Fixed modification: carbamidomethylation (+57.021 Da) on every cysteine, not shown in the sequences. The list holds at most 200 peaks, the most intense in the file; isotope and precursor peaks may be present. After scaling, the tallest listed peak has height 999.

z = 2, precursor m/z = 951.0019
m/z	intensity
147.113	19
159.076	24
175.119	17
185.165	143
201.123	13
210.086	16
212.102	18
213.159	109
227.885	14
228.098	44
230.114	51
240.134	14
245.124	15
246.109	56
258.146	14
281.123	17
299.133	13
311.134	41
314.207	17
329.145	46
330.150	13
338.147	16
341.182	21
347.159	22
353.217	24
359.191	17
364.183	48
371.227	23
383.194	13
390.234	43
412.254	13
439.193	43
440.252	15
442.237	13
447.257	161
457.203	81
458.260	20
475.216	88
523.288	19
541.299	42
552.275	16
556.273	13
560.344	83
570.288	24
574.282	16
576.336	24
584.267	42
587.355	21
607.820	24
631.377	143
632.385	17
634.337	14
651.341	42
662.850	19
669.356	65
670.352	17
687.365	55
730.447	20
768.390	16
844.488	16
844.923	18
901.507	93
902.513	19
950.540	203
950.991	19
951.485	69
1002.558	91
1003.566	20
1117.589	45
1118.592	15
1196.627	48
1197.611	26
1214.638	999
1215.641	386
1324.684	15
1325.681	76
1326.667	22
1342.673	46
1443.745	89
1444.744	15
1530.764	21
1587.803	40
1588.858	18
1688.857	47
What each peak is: 147.113 = y1 +K; 390.234 = y4 +GSV; 447.257 = y5 +G; 560.344 = y6 +L; 631.377 = y7 +A; 730.447 = y8 +V; 844.488 = y9 +N; 901.507 = y10 +G; 1002.558 = y11 +T; 1117.589 = y12 +D; 1214.638 = y13 +P; 607.820 = y13²⁺; 1443.745 = y15 +TQ; 1530.764 = y16 +S; 1587.803 = y17 +G; 1688.857 = y18 +T; 844.923 = y18²⁺; 213.159 = b2 +LV; 314.207 = b3 +T; 371.227 = b4 +G; 458.260 = b5 +S; 687.365 = b7 +TQ; 1196.627 = y13-H2O; 1197.611 = y13-NH3; 1324.684 = y14-H2O; 1325.681 = y14-NH3; 662.850 = y14-H2O²⁺; 353.217 = b4-H2O; 440.252 = b5-H2O; 541.299 = b6-H2O; 669.356 = b7-H2O; 185.165 = a2; 159.076 = internal-TG; 201.123 = internal-VT; 212.102 = internal-TQ-H2O; 228.098 = internal-TGS-H2O; 230.114 = internal-TQ; 240.134 = internal-VTG-H2O; 246.109 = internal-TGS; 258.146 = internal-VTG; 347.159 = internal-TGST; 584.267 = internal-PDTGNV; 632.385 = y7+i; 902.513 = y10+i; 1003.566 = y11+i; 1118.592 = y12+i; 1215.641 = y13+i; 1444.744 = y15+i
Possible sequences:
1) LVTGSTQPDTGNVALGGSVK (prob. 99%)
Modifications: none
Molecular formula: C80H137N23O30
Theoretical neutral mass: 1899.9902 Da
Error: -0.5 ppm
Intensity explained: 75%
Cleavages seen: 15 of 19
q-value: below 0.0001
Observed mass: 1899.989 Da
Residues the ladder does not order: L1-V2, T6-Q7, G17-V19

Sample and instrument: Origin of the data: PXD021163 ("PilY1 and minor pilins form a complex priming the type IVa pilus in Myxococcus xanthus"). Source organism: Myxococcus xanthus DK 1622. Conditions of this sample: strain: DK1622 derivative. Proteolysis was carried out with trypsin. Acquisition instrument: Q Exactive.